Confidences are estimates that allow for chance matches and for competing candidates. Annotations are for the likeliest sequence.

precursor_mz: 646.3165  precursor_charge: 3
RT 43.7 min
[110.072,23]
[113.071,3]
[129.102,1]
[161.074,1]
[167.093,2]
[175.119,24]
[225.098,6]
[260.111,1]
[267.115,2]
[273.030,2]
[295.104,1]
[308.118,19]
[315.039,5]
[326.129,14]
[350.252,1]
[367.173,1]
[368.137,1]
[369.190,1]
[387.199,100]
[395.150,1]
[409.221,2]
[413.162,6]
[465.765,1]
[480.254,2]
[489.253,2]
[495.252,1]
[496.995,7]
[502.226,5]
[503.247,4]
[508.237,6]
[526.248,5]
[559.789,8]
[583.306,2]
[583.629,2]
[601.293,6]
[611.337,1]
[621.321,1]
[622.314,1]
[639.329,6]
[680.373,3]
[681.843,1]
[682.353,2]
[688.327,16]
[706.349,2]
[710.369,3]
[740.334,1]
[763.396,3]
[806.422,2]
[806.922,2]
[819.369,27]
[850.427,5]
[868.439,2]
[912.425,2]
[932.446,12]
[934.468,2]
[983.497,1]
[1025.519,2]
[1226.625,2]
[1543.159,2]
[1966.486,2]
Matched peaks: 175.119 [y1] | 387.199 [y3] | 502.226 [y4] | 601.293 [y5] | 688.327 [y6] | 819.369 [y7] | 932.446 [y8] | 706.349 [y13^2] | 806.422 [y15^2] | 583.629 [y16^3] | 326.129 [b3] | 413.162 [b4] | 526.248 [b5] | 639.329 [b6] | 710.369 [b7] | 868.439 [b9] | 503.247 [b10^2] | 559.789 [b11^2] | 369.190 [y3-H2O] | 308.118 [b3-H2O] | 395.150 [b4-H2O] | 508.237 [b5-H2O] | 621.321 [b6-H2O] | 850.427 [b9-H2O] | 161.074 [a2] | 611.337 [a6] | 225.098 [int. HS] | 367.173 [int. ATGH] | 409.221 [int. TGHL] | 110.072 [H immonium] | 806.922 [y15^2 iso1]
Peptide matches:
1. GMHSLIATGHLMSVDPDR (near certain)
PTMs: none | Calculated monoisotopic mass: 1935.9295 Da | Intensity explained: 85% | Source protein: Pre-rRNA-processing protein TSR1 homolog (TSR1, Q2NL82) | Position in protein: 674-691 | Observed mass: 1935.928 Da

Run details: The sample is from Homo sapiens. Note that fragmentation was by HCD.